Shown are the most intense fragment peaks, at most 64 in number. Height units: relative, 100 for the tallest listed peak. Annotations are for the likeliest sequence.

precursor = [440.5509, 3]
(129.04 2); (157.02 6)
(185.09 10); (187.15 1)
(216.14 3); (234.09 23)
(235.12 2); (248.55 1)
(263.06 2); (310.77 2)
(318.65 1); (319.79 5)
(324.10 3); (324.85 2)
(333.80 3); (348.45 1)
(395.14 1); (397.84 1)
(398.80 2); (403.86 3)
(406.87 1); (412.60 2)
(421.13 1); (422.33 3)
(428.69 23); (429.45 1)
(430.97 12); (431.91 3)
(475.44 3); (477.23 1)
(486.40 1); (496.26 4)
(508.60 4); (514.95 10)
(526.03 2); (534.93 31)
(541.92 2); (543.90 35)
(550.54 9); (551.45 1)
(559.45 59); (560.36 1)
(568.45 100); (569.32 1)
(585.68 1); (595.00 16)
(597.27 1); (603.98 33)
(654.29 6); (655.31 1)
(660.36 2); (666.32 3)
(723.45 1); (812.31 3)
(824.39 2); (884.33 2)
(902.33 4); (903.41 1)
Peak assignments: 234.09 y(2) | 496.26 y(4) | 654.29 y(6) | 812.31 y(8) | 475.44 y(9)++ | 568.45 y(10)++ | 603.98 y(11)++ | 185.09 b(2) | 666.32 b(6) | 333.80 b(6)++ | 824.39 b(8) | 412.60 b(8)++ | 543.90 b(10)++ | 129.04 y(1)-H2O | 216.14 y(2)-H2O | 559.45 y(10)-H2O++ | 595.00 y(11)-H2O++ | 403.86 b(8)-H2O++ | 534.93 b(10)-H2O++ | 157.02 a(2) | 655.31 y(6) 13C
Match: LAWHSAGTFDSK
Confidence in the match: 99%
PTMs: none | Elemental formula: C60H86N16O18 | Error: +0.2 ppm | Backbone bonds with an ion: 7 of 11 | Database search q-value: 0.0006 | Source protein: L-ascorbate peroxidase, cytosolic (APX1, P48534) | Taxon: Pisum sativum

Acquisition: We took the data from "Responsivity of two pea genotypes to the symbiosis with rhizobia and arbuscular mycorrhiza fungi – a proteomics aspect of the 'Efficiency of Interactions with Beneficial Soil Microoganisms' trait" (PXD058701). Biological source: Lathyrus oleraceus. Recorded for this sample: strain: k-3358 (low responsive); material: root; treatment: Rhizobium leguminosarum bv. viciae RCAM 1026 + arbuscular mycorrhizal fungi; time: 4 weeks growth; medium: non-sterile soil. Proteins were cut into peptides with trypsin. Instrument: LTQ Orbitrap (fragmentation by CID). The fragment scans are low resolution (about ±0.5 m/z).